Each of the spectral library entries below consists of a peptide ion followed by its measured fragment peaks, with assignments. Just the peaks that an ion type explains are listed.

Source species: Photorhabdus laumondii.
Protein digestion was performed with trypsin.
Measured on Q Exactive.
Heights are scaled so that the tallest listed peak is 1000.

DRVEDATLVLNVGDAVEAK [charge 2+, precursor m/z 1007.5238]
picco 147.113: 334 [y_1]
picco 200.139: 95 [y_2-H2O]
picco 213.159: 67 [internal-LV]
picco 215.139: 67 [internal-TL]
picco 218.150: 665 [y_2]
picco 228.135: 77 [internal-LN]
picco 229.118: 69 [internal-VE]
picco 329.182: 319 [y_3-H2O]
picco 343.163: 84 [internal-VGDA]
picco 347.193: 372 [y_3]
picco 446.261: 188 [y_4]
picco 500.254: 290 [internal-RVED]
picco 517.299: 492 [y_5]
picco 556.802: 97 [b_10²⁺]
picco 613.823: 120 [b_11²⁺]
picco 615.273: 675 [b_5]
picco 632.325: 95 [y_6]
picco 663.357: 209 [b_12²⁺]
picco 686.306: 85 [b_6]
picco 689.346: 400 [y_7]
picco 749.379: 79 [b_14²⁺]
picco 776.384: 81 [b_15-NH3²⁺]
picco 787.358: 132 [b_7]
picco 788.418: 172 [y_8]
picco 900.442: 361 [b_8]
picco 902.458: 292 [y_9]
picco 950.014: 322 [y_18²⁺]
picco 971.517: 138 [a_9]
picco 998.521: 253 [precursor-H2O²⁺]
picco 999.020: 395 [precursor-NH3²⁺]
picco 999.514: 1000 [b_9]
picco 1015.542: 276 [y_10]
picco 1112.595: 443 [b_10]
picco 1226.640: 310 [b_11]
picco 1297.707: 153 [a_12]
picco 1325.710: 271 [b_12]
picco 1382.740: 99 [b_13]
picco 1399.783: 298 [y_14]
picco 1497.757: 423 [b_14]
picco 1514.800: 74 [y_15]
picco 1568.797: 199 [b_15]
picco 1639.869: 84 [a_16]
picco 1667.865: 249 [b_16]
picco 1796.904: 294 [b_17]
picco 1867.942: 125 [b_18]
Estimated confidence: 99%

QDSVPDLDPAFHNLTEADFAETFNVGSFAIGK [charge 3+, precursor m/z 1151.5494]
picco 244.093: 706 [b_2]
picco 313.115: 824 [b_3-H2O]
picco 314.099: 96 [b_3-NH3]
picco 317.219: 240 [y_3]
picco 331.125: 800 [b_3]
picco 363.167: 108 [internal-TFN]
picco 388.255: 238 [y_4]
picco 402.199: 215 [a_4]
picco 412.183: 946 [b_4-H2O]
picco 413.179: 191 [b_4-H2O isotope]
picco 430.194: 421 [b_4]
picco 441.198: 676 [internal-PDLD]
picco 535.325: 160 [y_5]
picco 622.358: 132 [y_6]
picco 679.378: 746 [y_7]
picco 778.448: 221 [y_8]
picco 852.372: 188 [b_8-H2O]
picco 892.492: 376 [y_9]
picco 1039.561: 347 [y_10]
picco 1134.548: 100 [y_21²⁺]
picco 1140.606: 527 [y_11]
picco 1269.651: 439 [y_12]
picco 1283.628: 179 [y_24-NH3²⁺]
picco 1292.141: 603 [y_24²⁺]
picco 1340.686: 390 [y_13]
picco 1487.754: 279 [y_14]
picco 1503.227: 107 [y_28-H2O²⁺]
picco 1503.721: 304 [y_28-NH3²⁺]
picco 1512.228: 1000 [y_28²⁺]
picco 1602.781: 190 [y_15]
picco 1673.817: 198 [y_16]
picco 1802.864: 113 [y_17]
picco 1903.918: 131 [y_18]
picco 1904.906: 184 [y_18 isotope]
picco 2131.053: 106 [y_20]
picco 2132.025: 133 [y_20 isotope]
Estimated confidence: 99%

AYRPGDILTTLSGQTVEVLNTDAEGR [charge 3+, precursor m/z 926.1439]
picco 201.123: 128 [internal-LS]
picco 229.118: 80 [internal-DI]
picco 232.141: 178 [y_2]
picco 273.120: 80 [internal-SGQ]
picco 330.166: 63 [internal-TVE]
picco 361.183: 69 [y_3]
picco 386.204: 74 [internal-LSGQ]
picco 391.209: 172 [b_3]
picco 428.253: 84 [internal-VLNT]
picco 432.220: 239 [y_4]
picco 443.744: 64 [b_8²⁺]
picco 535.785: 160 [b_10-H2O²⁺]
picco 547.248: 169 [y_5]
picco 592.328: 113 [b_11-H2O²⁺]
picco 644.851: 85 [b_12²⁺]
picco 648.295: 257 [y_6]
picco 660.310: 151 [b_6]
picco 737.389: 68 [b_14²⁺]
picco 745.310: 98 [y_7-NH3]
picco 762.338: 872 [y_7]
picco 773.396: 170 [b_7]
picco 778.908: 263 [b_15-H2O²⁺]
picco 787.912: 181 [b_15²⁺]
picco 788.414: 200 [b_15²⁺ isotope]
picco 828.438: 110 [b_16-H2O²⁺]
picco 875.423: 946 [y_8]
picco 886.480: 281 [b_8]
picco 892.963: 79 [b_17-H2O²⁺]
picco 901.971: 85 [b_17²⁺]
picco 902.469: 109 [y_25³⁺]
picco 957.470: 72 [y_9-NH3]
picco 969.516: 66 [b_9-H2O]
picco 974.491: 573 [y_9]
picco 987.526: 208 [b_9]
picco 1070.565: 122 [b_10-H2O]
picco 1085.524: 109 [y_10-H2O]
picco 1086.519: 125 [y_10-H2O isotope]
picco 1088.573: 243 [b_10]
picco 1103.534: 1000 [y_10]
picco 1173.663: 68 [a_11]
picco 1201.661: 369 [b_11]
picco 1288.692: 261 [b_12]
picco 1303.650: 326 [y_12]
picco 1345.713: 161 [b_13]
picco 1473.771: 168 [b_14]
picco 1488.727: 140 [y_14]
picco 1574.826: 65 [b_15]
Estimated confidence: 99%

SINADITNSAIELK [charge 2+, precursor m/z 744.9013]
picco 129.102: 116 [y_1-H2O]
picco 130.087: 90 [y_1-NH3]
picco 147.113: 198 [y_1]
picco 158.093: 172 [internal-NA-CO]
picco 173.129: 1000 [a_2]
picco 186.088: 367 [internal-NA]
picco 201.124: 378 [b_2]
picco 260.197: 113 [y_2]
picco 301.115: 241 [internal-NAD]
picco 315.167: 326 [b_3]
picco 369.176: 41 [b_4-NH3]
picco 371.229: 87 [y_3-H2O]
picco 386.204: 116 [b_4]
picco 389.239: 154 [y_3]
picco 414.199: 53 [internal-INAD]
picco 483.220: 58 [b_5-H2O]
picco 484.203: 50 [b_5-NH3]
picco 501.231: 134 [b_5]
picco 502.324: 96 [y_4]
picco 573.362: 55 [y_5]
picco 660.395: 93 [y_6]
picco 774.437: 164 [y_7]
picco 875.484: 591 [y_8]
picco 988.568: 263 [y_9]
picco 1103.596: 446 [y_10]
picco 1174.635: 199 [y_11]
picco 1271.653: 54 [y_12-NH3]
picco 1288.678: 284 [y_12]
Estimated confidence: 99%

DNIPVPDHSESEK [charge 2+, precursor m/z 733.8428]
picco 110.072: 43 [imm H]
picco 129.102: 22 [y_1-H2O]
picco 130.087: 22 [y_1-NH3]
picco 147.113: 42 [y_1]
picco 169.134: 207 [internal-PV-CO]
picco 197.129: 144 [internal-PV]
picco 202.082: 65 [a_2]
picco 212.067: 46 [b_2-H2O]
picco 213.051: 47 [b_2-NH3]
picco 230.077: 1000 [b_2]
picco 258.145: 23 [y_2-H2O]
picco 276.155: 21 [y_2]
picco 312.156: 22 [internal-VPD]
picco 315.167: 75 [a_3]
picco 343.161: 112 [b_3]
picco 440.213: 36 [b_4]
picco 455.699: 19 [y_8-H2O²⁺]
picco 464.704: 190 [y_8²⁺]
picco 514.244: 23 [y_9²⁺]
picco 562.765: 156 [y_10²⁺]
picco 566.219: 21 [internal-PDHSE]
picco 579.264: 31 [y_5]
picco 619.309: 28 [y_11²⁺]
picco 633.302: 16 [internal-PVPDHS]
picco 716.322: 109 [y_6]
picco 724.842: 33 [precursor-H2O²⁺]
picco 725.342: 38 [precursor-H2O²⁺ isotope]
picco 910.391: 46 [y_8-H2O]
picco 928.401: 564 [y_8]
picco 1027.471: 53 [y_9]
picco 1106.512: 35 [y_10-H2O]
picco 1124.523: 598 [y_10]
Estimated confidence: 99%